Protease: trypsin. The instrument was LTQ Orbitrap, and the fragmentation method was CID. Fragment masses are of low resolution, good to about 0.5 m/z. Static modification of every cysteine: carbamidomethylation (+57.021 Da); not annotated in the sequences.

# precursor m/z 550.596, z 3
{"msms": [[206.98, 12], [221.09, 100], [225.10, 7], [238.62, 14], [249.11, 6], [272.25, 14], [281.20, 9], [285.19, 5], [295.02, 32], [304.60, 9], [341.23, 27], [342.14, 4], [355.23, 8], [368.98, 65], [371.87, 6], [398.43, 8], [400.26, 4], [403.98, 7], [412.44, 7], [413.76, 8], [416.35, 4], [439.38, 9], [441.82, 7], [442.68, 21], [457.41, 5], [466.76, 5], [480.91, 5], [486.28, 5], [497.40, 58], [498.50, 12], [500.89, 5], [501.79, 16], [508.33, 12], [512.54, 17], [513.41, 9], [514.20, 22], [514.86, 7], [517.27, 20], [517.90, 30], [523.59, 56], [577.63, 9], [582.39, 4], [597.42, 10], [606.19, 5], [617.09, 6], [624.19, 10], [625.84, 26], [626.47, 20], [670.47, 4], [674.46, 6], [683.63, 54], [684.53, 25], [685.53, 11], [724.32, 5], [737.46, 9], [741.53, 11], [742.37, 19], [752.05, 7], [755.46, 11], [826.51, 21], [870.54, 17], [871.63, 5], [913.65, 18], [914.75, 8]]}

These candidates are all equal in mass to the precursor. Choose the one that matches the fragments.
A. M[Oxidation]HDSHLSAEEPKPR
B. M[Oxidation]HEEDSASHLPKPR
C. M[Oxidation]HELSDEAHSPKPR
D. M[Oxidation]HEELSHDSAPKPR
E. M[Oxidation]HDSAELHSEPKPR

A, which is M[Oxidation]HDSHLSAEEPKPR. Match counts for b and y ions: 22 for A, 10 for B, 10 for C, 12 for D and 12 for E.

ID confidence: high
Ions assigned:
  272.25 y(2)
  285.19 b(2)
  368.98 b(6)++
  413.76 y(7)++
  439.38 b(8)-H2O++
  457.41 y(8)++
  497.40 y(4)
  498.50 y(4) isotope
  514.20 y(9)++
  577.63 b(10)++
  582.39 y(10)++
  606.19 b(5)-H2O
  624.19 b(5)
  625.84 b(11)++ or y(11)++
  626.47 y(5)
  674.46 y(12)-H2O++
  683.63 y(12)++
  737.46 b(6) or y(6)-H2O
  752.05 y(13)++
  755.46 y(6)
  826.51 y(7)
  913.65 y(8)
  914.75 y(8) isotope